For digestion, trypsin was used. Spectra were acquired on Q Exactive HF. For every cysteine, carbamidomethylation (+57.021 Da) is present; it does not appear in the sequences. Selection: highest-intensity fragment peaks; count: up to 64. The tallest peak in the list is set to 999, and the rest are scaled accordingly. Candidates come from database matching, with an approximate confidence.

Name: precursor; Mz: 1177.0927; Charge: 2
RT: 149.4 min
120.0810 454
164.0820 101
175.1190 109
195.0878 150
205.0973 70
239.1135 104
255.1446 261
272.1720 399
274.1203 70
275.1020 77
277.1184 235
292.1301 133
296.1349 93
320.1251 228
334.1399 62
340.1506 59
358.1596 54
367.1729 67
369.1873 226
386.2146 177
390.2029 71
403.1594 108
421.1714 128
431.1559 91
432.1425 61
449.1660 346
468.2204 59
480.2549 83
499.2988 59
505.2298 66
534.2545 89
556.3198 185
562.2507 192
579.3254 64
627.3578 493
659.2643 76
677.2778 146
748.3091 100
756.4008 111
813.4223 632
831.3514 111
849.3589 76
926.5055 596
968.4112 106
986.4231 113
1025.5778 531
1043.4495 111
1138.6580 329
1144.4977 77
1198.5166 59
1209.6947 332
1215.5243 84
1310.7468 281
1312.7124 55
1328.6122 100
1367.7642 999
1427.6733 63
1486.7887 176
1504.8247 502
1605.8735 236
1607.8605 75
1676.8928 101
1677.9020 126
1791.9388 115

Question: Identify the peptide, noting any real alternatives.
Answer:
1) N[+0.9840]GFELDATHGTAIVLGEAGINPR - 95%

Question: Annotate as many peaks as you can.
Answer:
1367.76 y14
813.42 y8
926.51 y9
1025.58 y10
1504.82 y15
627.36 y6
120.08 F immonium
272.17 y2
449.17 b4
1209.69 y12
1138.66 y11
1310.75 y13
255.14 y2-NH3
1605.87 y16
277.12 int(FE)
320.13 b3
369.19 y3-NH3
562.25 b5
556.32 y5
386.21 y3
195.09 int(HG)
677.28 b6
292.13 a3
421.17 a4
1791.94 y18
986.42 b9
1043.45 b10
831.35 b8-H2O
756.40 y7
175.12 y1
968.41 b9-H2O
239.11 int(TH)
748.31 b7
1328.61 b13
296.13 int(THG)
431.16 b4-H2O
534.25 a5
1215.52 b12
1144.50 b11
849.36 b8
659.26 b6-H2O
390.20 int(FEL)
205.10 int(GF)
367.17 int(ATHG)
505.23 int(FELD)
1427.67 b14
334.14 int(GFE)
432.14 b4-NH3
340.15 int(ELD-H2O)
499.30 y4
358.16 int(ELD)